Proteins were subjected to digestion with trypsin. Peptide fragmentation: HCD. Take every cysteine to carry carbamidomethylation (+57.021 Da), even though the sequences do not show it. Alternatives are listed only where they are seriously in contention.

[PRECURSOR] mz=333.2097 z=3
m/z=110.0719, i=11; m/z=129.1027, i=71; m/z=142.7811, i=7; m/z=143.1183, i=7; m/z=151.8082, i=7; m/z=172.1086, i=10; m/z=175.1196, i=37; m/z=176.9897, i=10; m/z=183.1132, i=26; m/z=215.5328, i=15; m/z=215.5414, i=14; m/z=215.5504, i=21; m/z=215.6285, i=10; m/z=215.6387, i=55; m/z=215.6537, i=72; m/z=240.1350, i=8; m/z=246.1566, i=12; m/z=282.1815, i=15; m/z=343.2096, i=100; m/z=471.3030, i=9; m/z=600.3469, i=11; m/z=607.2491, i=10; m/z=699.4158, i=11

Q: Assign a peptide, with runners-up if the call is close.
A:
#1 KAVVEKPAR, 99%

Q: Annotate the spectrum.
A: 175.12 -> y1 | 246.16 -> y2 | 343.21 -> y3 | 172.11 -> y3++ | 471.30 -> y4 | 600.35 -> y5 | 699.42 -> y6 | 183.11 -> b2-NH3 | 282.18 -> b3-NH3

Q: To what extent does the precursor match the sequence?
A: With a calculated m/z of 333.2099, the error comes to -0.7 ppm.

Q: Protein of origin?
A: Pre-mRNA-splicing factor ATP-dependent RNA helicase DHX16 (DHX16, O60231, Homo sapiens), residues 73 to 81.

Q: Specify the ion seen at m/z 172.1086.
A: For m/z 172.1086, the assignment is y3++: the last 3 residues (PAR), charge 2+.

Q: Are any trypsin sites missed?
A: The sequence shows 1: after K1.